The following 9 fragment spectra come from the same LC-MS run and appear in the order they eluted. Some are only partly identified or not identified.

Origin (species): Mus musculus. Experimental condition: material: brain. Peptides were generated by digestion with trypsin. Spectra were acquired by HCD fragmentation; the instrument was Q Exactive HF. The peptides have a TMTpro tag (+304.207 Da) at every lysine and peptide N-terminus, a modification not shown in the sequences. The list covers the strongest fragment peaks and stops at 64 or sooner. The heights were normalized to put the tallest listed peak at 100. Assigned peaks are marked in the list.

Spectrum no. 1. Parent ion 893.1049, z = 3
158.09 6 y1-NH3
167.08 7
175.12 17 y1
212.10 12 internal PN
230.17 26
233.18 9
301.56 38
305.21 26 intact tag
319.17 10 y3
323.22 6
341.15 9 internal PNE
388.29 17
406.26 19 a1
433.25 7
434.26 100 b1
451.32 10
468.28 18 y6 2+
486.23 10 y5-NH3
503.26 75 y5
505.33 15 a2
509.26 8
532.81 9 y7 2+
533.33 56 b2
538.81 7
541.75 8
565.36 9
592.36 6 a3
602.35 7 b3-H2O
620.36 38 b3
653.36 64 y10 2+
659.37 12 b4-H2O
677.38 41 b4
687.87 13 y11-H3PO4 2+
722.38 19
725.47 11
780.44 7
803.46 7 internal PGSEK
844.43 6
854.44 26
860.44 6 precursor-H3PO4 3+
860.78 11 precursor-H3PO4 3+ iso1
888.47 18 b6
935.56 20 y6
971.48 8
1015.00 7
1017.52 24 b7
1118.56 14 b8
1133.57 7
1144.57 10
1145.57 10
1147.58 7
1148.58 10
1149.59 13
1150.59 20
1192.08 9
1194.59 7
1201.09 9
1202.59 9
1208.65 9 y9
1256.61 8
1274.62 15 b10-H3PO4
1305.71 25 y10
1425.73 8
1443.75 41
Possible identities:
#1 EVSGPNETSS[Phospho]PGSEKPSGSR: secure
Monoisotopic mass: 2676.2889 Da
Precursor mass error: +1.5 ppm
Protein's organism: Mus musculus

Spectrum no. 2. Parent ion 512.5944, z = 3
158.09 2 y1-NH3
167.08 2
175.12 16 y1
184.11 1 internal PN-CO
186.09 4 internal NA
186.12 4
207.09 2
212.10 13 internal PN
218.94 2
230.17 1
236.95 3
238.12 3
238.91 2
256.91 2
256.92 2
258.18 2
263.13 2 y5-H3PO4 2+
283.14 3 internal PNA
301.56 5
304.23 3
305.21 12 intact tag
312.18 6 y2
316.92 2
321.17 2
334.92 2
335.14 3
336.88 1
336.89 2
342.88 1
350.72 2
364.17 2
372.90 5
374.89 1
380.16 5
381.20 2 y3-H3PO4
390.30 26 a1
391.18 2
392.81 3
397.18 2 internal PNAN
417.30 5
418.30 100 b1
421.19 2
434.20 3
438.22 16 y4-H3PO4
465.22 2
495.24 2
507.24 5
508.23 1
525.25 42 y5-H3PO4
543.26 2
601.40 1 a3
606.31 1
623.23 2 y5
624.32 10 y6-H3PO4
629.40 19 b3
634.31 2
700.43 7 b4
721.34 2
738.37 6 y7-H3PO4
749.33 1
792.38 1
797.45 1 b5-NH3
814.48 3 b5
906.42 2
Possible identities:
#1 IPNANVSGS[Phospho]HR: probable
Monoisotopic mass: 1534.7578 Da
Precursor mass error: +2.3 ppm
Protein's organism: Mus musculus

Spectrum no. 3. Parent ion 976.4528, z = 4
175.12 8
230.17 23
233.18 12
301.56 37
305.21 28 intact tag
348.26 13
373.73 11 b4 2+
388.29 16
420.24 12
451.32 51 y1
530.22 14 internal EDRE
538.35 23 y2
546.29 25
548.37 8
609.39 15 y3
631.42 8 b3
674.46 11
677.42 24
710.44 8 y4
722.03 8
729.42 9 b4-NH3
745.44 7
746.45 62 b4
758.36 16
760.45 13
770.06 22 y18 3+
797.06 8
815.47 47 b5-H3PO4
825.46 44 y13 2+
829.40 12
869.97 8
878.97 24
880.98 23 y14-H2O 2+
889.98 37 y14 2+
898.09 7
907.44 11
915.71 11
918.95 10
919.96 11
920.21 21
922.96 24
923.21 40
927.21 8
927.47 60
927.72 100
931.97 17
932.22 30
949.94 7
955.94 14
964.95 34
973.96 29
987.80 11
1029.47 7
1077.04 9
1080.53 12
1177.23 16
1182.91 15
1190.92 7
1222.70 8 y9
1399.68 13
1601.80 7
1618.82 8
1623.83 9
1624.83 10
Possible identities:
#1 GLRDS[Phospho]PS[Phospho]SSEDREEDEPSSRPVTSQTASK: outside chance
#2 GLRDS[Phospho]PSS[Phospho]SEDREEDEPSSRPVTSQTASK: outside chance
#3 GLRDS[Phospho]PSSS[Phospho]EDREEDEPSSRPVTSQTASK: outside chance
#4 GLRDS[Phospho]PSSSEDREEDEPS[Phospho]SRPVTSQTASK: outside chance
Positional isomers that this scan does not fully resolve.

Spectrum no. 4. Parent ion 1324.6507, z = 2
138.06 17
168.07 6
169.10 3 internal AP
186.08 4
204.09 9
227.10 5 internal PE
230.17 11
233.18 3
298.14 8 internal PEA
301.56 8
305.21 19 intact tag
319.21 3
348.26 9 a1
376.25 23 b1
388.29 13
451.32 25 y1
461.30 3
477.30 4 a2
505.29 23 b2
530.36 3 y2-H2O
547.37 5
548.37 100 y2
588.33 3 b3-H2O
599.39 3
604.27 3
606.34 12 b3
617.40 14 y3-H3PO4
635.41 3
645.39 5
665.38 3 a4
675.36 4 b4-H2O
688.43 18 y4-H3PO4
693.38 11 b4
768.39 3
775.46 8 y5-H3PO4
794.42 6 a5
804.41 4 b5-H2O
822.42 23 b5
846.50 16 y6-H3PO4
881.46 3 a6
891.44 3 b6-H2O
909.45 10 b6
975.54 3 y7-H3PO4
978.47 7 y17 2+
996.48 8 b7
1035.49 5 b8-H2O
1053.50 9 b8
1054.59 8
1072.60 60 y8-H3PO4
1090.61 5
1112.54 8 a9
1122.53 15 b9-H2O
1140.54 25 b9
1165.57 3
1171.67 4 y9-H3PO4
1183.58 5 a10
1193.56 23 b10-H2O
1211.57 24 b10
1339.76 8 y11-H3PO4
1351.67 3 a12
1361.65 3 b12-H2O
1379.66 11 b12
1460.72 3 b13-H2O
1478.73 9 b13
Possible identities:
#1 AETSESSGSAPAVPEASAS[Phospho]PK: probable
Monoisotopic mass: 2647.2875 Da
Precursor mass error: -0.3 ppm
Protein's organism: Mus musculus

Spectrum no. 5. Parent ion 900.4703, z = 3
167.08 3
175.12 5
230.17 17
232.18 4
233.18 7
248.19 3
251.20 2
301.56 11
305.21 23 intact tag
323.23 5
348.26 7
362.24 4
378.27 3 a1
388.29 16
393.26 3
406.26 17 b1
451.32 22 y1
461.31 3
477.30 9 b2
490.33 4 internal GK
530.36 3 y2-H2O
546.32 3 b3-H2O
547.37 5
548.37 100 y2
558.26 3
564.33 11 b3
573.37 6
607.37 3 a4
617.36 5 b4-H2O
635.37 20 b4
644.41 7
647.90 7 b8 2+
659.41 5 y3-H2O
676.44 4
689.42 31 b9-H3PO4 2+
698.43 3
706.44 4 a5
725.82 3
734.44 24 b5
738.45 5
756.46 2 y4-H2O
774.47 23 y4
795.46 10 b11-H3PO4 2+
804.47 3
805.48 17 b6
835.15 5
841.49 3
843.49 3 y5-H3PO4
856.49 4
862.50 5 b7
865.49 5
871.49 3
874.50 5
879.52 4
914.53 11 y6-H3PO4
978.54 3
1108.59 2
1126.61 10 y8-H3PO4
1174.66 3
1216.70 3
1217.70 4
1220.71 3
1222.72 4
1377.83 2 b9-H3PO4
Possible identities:
#1 TASAVAGKT[Phospho]PDAS[Phospho]PEPK: secure
Monoisotopic mass: 2698.3802 Da
Precursor mass error: +3.3 ppm
Protein's organism: Mus musculus

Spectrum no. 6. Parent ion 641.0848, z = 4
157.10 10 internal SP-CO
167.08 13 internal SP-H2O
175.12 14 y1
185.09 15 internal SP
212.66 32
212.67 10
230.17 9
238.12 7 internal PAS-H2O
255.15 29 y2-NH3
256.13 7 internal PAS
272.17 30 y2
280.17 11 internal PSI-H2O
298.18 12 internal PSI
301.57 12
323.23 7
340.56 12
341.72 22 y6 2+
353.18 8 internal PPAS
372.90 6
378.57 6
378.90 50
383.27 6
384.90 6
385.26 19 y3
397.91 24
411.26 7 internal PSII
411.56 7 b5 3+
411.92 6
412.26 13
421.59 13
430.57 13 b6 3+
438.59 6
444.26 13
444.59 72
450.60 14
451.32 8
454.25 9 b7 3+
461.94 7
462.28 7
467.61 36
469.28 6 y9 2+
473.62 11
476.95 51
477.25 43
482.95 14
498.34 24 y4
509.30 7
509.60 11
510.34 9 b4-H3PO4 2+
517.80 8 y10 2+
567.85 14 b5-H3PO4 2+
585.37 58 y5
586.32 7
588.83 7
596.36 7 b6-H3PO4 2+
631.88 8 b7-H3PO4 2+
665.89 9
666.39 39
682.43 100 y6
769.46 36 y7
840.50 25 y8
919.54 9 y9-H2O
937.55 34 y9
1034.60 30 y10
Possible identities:
#1 RKGS[Phospho]DGAS[Phospho]PPASPSIIPR: secure
Monoisotopic mass: 2560.3061 Da
Precursor mass error: +1.6 ppm
Protein's organism: Mus musculus

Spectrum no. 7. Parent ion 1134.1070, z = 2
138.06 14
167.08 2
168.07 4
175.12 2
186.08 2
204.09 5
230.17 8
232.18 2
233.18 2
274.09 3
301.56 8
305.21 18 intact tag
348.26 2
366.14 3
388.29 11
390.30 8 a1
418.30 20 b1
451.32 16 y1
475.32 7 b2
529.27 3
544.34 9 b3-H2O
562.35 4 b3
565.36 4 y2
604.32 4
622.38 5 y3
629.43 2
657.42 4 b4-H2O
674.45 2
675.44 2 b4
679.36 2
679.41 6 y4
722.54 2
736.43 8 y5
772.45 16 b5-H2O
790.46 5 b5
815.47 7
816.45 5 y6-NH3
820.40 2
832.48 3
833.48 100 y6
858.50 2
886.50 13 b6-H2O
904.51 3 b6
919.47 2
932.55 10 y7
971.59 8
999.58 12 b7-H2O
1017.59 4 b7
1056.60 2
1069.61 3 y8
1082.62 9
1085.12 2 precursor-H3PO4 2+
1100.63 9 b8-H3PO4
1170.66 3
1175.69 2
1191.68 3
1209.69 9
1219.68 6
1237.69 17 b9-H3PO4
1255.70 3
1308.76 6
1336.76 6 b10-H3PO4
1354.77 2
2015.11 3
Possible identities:
#1 IGSLDNIT[Phospho]HVPGGGNK: probable
#2 IGS[Phospho]LDNITHVPGGGNK: outside chance
Positional isomers that this scan does not fully resolve.
Monoisotopic mass: 2266.1968 Da
Precursor mass error: +1.2 ppm
Protein's organism: Mus musculus

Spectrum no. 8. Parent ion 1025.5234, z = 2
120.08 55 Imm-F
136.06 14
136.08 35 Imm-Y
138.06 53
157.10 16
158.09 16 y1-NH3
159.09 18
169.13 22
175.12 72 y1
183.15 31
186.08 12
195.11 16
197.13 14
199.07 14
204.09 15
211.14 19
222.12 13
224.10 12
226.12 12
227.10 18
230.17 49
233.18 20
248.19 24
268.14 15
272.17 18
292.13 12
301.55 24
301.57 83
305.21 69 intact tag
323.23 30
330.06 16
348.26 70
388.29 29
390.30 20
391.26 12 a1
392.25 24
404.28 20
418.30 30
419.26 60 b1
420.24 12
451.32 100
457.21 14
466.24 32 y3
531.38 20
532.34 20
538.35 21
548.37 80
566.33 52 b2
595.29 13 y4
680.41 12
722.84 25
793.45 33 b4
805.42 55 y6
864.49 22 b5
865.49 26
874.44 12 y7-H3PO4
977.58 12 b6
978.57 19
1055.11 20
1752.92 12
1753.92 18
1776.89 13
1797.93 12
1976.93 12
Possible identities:
#1 NFLNALTS[Phospho]PIEYQR: probable
#2 NFLNALT[Phospho]SPIEYQR: outside chance
Positional isomers that this scan does not fully resolve.
Monoisotopic mass: 2049.0257 Da
Precursor mass error: +3.2 ppm
Protein's organism: Mus musculus

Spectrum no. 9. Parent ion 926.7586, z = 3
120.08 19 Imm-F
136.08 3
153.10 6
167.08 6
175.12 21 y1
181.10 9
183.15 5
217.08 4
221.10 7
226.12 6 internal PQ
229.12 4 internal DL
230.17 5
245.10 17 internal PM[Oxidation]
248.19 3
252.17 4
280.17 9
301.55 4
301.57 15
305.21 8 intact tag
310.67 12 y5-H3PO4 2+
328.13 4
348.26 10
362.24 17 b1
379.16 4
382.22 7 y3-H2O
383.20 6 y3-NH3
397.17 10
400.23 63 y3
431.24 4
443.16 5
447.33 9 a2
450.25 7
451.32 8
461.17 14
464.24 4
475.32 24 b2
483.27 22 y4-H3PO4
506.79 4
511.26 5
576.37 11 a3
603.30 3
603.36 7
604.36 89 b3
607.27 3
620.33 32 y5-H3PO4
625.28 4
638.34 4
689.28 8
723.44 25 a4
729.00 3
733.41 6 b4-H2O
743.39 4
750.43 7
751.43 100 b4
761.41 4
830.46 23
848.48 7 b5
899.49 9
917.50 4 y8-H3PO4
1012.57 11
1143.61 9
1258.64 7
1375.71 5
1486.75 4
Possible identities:
#1 GLEFPM[Oxidation]T[Phospho]DLDMLSPIHT[Phospho]PQR: probable
#2 GLEFPM[Oxidation]TDLDMLS[Phospho]PIHT[Phospho]PQR: outside chance
Positional isomers that this scan does not fully resolve.
Monoisotopic mass: 2777.2531 Da
Precursor mass error: +0.3 ppm
Protein's organism: Mus musculus